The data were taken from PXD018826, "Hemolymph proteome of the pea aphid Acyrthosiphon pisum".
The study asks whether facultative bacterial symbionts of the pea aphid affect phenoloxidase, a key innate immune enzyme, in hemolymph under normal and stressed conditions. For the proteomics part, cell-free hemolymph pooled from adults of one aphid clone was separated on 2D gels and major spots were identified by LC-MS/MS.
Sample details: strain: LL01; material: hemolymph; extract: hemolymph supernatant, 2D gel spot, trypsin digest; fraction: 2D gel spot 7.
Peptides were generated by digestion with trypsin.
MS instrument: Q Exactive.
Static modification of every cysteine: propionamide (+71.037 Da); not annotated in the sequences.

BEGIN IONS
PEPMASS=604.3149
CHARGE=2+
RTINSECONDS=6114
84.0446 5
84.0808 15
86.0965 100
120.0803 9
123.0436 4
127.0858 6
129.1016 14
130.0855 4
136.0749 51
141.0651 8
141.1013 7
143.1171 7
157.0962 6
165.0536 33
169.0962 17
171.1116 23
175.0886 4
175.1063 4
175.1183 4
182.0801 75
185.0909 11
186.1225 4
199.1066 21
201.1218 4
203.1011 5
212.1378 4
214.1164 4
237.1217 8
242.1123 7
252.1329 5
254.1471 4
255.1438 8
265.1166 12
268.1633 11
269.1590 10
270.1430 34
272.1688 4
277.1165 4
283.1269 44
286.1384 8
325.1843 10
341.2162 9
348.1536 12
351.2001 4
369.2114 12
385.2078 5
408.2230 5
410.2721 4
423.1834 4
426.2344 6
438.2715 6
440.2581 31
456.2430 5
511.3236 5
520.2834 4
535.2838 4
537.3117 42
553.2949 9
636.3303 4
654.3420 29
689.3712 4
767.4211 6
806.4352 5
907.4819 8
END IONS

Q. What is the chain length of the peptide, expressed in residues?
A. 12 residues long.

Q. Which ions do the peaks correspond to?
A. 182.0801 -> y1+, 283.1269 -> y2+, 199.1066 -> b2+, 270.1430 -> b3+, 369.2114 -> b4+, 426.2344 -> b5+, 654.3420 -> b7+, 767.4211 -> b8+, 265.1166 -> y2-H2O+, 423.1834 -> y4-H2O+, 252.1329 -> b3-H2O+, 351.2001 -> b4-H2O+, 408.2230 -> b5-H2O+, 636.3303 -> b7-H2O+, 806.4352 -> b9-H2O+, 907.4819 -> b10-H2O+, 171.1116 -> a2+, 341.2162 -> a4+, 129.1016 -> internal VG-CO, 141.1013 -> internal PA-CO, 157.0962 -> internal VG, 169.0962 -> internal PA, 175.1063 -> internal TT-CO, 185.0909 -> internal TT-H2O, 203.1011 -> internal TT, 268.1633 -> internal PAV, 286.1384 -> internal GID, 325.1843 -> internal PAVG, 385.2078 -> internal VGID, 438.2715 -> internal PAVGI, 553.2949 -> internal PAVGID, 86.0965 -> L/I immonium, 136.0749 -> Y immonium

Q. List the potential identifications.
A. TPAVGIDLGTTY
Chance of being right: 99%

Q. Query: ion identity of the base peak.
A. Ion: L/I immonium. m/z: 86.0965. Corresponds to the immonium ion of leucine or isoleucine.

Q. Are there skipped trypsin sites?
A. Zero missed sites.

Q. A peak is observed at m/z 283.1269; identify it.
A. m/z: 283.1269 | Ion: y2+ | Description: the last 2 residues (TY), charge 1+

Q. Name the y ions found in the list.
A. y1 and y2.